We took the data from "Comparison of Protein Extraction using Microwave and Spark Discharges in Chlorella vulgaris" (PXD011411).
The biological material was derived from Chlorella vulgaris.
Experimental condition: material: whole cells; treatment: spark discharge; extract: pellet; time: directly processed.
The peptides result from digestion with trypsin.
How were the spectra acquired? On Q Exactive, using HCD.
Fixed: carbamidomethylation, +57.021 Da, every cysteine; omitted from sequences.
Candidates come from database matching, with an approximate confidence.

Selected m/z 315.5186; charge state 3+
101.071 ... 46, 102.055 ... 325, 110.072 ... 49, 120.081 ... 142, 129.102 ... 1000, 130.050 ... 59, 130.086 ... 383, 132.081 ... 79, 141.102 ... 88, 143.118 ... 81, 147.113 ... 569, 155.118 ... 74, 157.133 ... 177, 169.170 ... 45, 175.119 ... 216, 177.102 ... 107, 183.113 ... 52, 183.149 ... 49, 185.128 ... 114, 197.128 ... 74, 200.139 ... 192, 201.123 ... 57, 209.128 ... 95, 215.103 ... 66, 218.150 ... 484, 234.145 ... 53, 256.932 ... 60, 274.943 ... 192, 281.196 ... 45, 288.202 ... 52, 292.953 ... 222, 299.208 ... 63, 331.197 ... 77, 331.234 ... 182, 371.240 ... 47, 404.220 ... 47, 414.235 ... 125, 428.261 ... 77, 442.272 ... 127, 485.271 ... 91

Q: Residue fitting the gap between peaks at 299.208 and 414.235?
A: Between the peaks lies a gap of 115.027, matching aspartate (D), for which the residue mass is 115.027.

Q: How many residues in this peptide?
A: Residue count: 9.

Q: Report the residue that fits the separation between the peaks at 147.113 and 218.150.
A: Gap: 71.037 | Match: alanine (A) | Residue mass: 71.037

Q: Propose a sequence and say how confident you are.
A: AKVDAELAK
Confidence in the match: 0.99

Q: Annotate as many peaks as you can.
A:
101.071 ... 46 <none>, 102.055 ... 325 <immonium E>, 110.072 ... 49 <none>, 120.081 ... 142 <none>, 129.102 ... 1000 <y1-H2O+>, 130.050 ... 59 <none>, 130.086 ... 383 <y1-NH3+>, 132.081 ... 79 <none>, 141.102 ... 88 <b3-H2O++>, 143.118 ... 81 <none>, 147.113 ... 569 <y1+>, 155.118 ... 74 <none>, 157.133 ... 177 <internal LA-CO>, 169.170 ... 45 <none>, 175.119 ... 216 <none>, 177.102 ... 107 <none>, 183.113 ... 52 <b2-NH3+>, 183.149 ... 49 <none>, 185.128 ... 114 <internal LA>, 197.128 ... 74 <none>, 200.139 ... 192 <b2+>, 201.123 ... 57 <y2-NH3+>, 209.128 ... 95 <none>, 215.103 ... 66 <internal VD>, 218.150 ... 484 <y2+>, 234.145 ... 53 <none>, 256.932 ... 60 <none>, 274.943 ... 192 <none>, 281.196 ... 45 <b3-H2O+>, 288.202 ... 52 <none>, 292.953 ... 222 <none>, 299.208 ... 63 <b3+>, 331.197 ... 77 <none>, 331.234 ... 182 <y3+>, 371.240 ... 47 <none>, 404.220 ... 47 <none>, 414.235 ... 125 <b4+>, 428.261 ... 77 <none>, 442.272 ... 127 <none>, 485.271 ... 91 <b5+>

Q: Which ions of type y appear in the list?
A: y1, y2 and y3.

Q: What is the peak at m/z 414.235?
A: The signal at m/z 414.235 corresponds to b4+, namely the first 4 residues (AKVD), charge 1+.

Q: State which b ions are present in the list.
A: b2, b3, b4 and b5.

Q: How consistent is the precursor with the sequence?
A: The calculated m/z comes out at 315.5186, for an error of +0.1 ppm.